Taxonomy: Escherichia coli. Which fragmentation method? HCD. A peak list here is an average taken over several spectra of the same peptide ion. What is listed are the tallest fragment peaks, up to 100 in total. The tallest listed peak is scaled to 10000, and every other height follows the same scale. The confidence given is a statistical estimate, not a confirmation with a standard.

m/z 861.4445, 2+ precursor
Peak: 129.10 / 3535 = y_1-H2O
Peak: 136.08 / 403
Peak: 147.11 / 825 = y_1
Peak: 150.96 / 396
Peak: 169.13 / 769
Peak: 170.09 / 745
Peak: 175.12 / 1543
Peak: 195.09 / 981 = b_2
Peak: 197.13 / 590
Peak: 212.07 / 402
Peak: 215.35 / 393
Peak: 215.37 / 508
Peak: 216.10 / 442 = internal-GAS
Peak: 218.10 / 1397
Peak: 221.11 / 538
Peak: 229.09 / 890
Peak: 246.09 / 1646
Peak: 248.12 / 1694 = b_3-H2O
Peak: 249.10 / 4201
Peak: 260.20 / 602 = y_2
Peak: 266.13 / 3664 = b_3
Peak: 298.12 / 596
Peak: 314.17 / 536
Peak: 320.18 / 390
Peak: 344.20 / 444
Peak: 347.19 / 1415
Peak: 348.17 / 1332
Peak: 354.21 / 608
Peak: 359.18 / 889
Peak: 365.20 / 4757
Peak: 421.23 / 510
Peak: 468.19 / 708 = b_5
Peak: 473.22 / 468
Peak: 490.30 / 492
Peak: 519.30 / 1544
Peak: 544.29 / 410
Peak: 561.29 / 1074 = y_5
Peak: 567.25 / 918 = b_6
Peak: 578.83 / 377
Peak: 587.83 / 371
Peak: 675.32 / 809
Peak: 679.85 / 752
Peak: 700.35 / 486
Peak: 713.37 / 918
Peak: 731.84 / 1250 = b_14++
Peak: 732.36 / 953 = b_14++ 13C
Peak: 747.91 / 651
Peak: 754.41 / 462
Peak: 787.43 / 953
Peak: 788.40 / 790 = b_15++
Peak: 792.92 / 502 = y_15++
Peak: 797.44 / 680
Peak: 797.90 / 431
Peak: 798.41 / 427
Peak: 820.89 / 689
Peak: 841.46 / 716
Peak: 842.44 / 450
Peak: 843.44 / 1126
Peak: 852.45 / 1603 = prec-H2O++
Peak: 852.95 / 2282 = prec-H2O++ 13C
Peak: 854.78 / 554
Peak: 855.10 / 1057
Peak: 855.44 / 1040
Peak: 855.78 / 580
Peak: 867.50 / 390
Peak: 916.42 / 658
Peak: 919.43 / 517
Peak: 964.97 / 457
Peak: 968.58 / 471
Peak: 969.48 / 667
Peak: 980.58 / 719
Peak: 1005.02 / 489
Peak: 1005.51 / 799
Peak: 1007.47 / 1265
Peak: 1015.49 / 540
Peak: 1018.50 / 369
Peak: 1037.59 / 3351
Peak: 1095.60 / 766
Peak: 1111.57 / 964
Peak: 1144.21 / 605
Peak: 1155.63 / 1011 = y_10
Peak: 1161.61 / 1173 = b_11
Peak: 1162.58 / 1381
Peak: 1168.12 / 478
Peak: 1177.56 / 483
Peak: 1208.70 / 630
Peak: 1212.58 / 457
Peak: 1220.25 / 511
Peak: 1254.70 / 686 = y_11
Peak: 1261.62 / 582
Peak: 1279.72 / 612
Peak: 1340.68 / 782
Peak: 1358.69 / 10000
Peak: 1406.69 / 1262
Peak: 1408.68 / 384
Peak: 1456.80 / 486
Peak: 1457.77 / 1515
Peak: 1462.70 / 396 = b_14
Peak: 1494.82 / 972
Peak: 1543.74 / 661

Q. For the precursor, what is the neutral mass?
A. 1720.874 Da, the result of (m/z minus 1.00728) times 2.

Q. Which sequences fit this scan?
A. HGASDVPLRLN[Deamidated]GEDLK
Confidence in the match: 0.99

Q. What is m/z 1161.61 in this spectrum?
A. m/z 1161.61 = b_11; the first 11 residues (HGASDVPLRLN), charge 1+.

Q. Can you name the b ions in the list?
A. b2, b3, b5, b6, b11, b14 and b15.

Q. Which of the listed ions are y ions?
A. y1, y2, y5, y10, y11 and y15.